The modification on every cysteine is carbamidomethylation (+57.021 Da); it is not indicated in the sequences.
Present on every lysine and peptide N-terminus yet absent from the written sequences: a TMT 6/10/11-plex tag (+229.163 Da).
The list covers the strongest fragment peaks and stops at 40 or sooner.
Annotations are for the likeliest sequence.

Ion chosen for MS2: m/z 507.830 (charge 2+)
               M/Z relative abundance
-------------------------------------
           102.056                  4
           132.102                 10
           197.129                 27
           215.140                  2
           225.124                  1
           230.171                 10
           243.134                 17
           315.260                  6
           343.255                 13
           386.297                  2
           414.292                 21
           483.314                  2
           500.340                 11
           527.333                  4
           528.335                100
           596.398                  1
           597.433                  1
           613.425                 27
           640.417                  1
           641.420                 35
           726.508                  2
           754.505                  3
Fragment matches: 102.056 [imm. E], 132.102 [y1], 230.171 [tag ion], 243.134 [y2-H2O], 315.260 [a1], 343.255 [b1], 386.297 [a2], 414.292 [b2], 500.340 [a3], 528.335 [b3], 613.425 [a4], 641.420 [b4], 726.508 [a5], 754.505 [b5]
Rank 1: LANLIEI - leaning, 65%; or LANILEL - doubtful, 25%

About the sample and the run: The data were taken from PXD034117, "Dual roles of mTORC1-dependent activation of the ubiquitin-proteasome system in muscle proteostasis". Derived from Mus musculus. Sample details: material: skeletal muscle. Enzymatic digestion was performed using trypsin. The instrument used was Q Exactive HF.